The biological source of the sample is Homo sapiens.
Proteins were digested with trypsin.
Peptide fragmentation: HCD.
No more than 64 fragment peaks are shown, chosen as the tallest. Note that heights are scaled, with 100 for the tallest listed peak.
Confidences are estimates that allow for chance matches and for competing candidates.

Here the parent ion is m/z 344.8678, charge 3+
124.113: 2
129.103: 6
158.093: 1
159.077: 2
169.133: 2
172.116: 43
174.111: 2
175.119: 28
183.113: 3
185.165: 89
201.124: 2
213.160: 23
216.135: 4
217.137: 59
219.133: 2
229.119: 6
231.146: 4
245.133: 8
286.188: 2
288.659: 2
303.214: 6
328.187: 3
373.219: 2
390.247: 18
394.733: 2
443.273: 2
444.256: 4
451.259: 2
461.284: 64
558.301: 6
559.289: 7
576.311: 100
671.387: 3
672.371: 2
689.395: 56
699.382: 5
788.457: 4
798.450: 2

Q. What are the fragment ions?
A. 175.119 (y1 +R); 303.214 (y2 +K); 390.247 (y3 +S); 461.284 (y4 +A); 231.146 (y4 2+); 576.311 (y5 +D); 288.659 (y5 2+); 689.395 (y6 +I); 788.457 (y7 +V); 394.733 (y7 2+); 245.133 (b2 +ML); 158.093 (y1-NH3); 286.188 (y2-NH3); 373.219 (y3-NH3); 443.273 (y4-H2O); 444.256 (y4-NH3); 558.301 (y5-H2O); 559.289 (y5-NH3); 671.387 (y6-H2O); 672.371 (y6-NH3); 217.137 (a2); 159.077 (internal AS); 185.165 (internal LV-CO); 201.124 (internal ID-CO); 213.160 (internal LV); 216.135 (internal SK); 229.119 (internal ID); 328.187 (internal VID)

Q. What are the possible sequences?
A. MLVIDASKR (firm, 99%)